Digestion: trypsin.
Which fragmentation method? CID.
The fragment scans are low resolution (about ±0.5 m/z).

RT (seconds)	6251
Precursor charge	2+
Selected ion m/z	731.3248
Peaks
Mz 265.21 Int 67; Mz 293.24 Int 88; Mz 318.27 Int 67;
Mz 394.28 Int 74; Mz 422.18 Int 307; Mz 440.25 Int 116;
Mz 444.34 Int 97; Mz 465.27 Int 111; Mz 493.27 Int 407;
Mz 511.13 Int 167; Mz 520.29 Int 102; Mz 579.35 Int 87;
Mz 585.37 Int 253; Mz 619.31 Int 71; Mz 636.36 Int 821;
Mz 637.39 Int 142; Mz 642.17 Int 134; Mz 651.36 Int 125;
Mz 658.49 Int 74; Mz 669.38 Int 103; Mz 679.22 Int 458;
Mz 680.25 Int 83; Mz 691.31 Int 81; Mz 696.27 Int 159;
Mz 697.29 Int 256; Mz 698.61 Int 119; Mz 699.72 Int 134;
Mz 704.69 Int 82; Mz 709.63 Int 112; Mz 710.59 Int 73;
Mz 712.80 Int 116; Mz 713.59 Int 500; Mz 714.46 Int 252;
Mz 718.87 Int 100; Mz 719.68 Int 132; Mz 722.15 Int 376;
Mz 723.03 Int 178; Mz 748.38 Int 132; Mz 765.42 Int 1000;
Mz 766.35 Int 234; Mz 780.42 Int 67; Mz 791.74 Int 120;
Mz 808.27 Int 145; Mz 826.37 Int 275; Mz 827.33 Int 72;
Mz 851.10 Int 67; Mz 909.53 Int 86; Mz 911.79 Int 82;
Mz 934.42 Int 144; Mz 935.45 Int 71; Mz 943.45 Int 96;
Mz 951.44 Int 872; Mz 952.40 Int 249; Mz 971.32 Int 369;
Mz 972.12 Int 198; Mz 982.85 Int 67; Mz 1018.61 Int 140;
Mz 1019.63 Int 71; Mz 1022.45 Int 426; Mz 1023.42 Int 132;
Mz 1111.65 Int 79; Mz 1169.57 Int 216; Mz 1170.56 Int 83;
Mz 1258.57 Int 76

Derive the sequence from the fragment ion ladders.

Precursor m/z 731.3248, charge 2+, neutral mass 1460.635 Da.

y series (read from the C-terminus; start 19.018, water plus a proton):
y(n) 318.27: +299.25 = a gap that could be L/I + W
y(n) 465.27: +147.00 = F
y(n) 579.35: +114.08 = N
y(n) 636.36: +57.01 = G
y(n) 765.42: +129.06 = E
y(n) 951.44: +186.02 = W
y(n) 1022.45: +71.01 = A
y(n) 1169.57: +147.12 = F
The gap from the last y ion to the whole peptide (MH+) is 292.07, which corresponds to a gap that could be E + Y

In the b series, reading runs from the N-terminus and begins at a proton (1.007):
b2 293.24: +292.23 = a gap that could be E + Y
b3 440.25: +147.01 = F
b4 511.13: +70.88 = A
b5 697.29: +186.16 = W
b6 826.37: +129.08 = E
b(n) 1258.57: +432.20 = a gap of unknown composition
Beyond the last b ion, up to the whole peptide (MH+, less water): 185.06 = a gap that could be A + N, or G + K/Q

The complement of y 318.27 lies 114.19 from b 1258.57: N

These singly charged ions give only part of the sequence: (292.23 Da)FAWEGNFN(185.06 Da).

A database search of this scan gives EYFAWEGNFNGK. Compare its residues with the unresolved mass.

Gap 292.23 -> EY (292.106)
Gap 185.06 -> GK (185.116)
Whole peptide: calculated 1460.636 Da, measured 1460.635.

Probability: 99%
Fragment matches: 265.21 [a2] | 293.24 [b2] | 318.27 [y3] | 422.18 [b3-H2O] | 440.25 [b3] | 465.27 [y4] | 493.27 [b4-H2O] | 511.13 [b4] | 579.35 [y5] | 585.37 [y10++] | 619.31 [y6-NH3] | 636.36 [y6] | 637.39 [y6 isotope] | 669.38 [a5] | 679.22 [b5-H2O] | 680.25 [b5-H2O isotope] | 697.29 [b5] | 722.15 [p-H2O++] | 748.38 [y7-NH3] | 765.42 [y7] | 766.35 [y7 isotope] | 808.27 [b6-H2O] | 826.37 [b6] | 827.33 [b6 isotope] | 934.42 [y8-NH3] | 935.45 [y8-NH3 isotope] | 951.44 [y8] | 952.40 [y8 isotope] | 1022.45 [y9] | 1023.42 [y9 isotope] | 1169.57 [y10] | 1170.56 [y10 isotope] | 1258.57 [b10]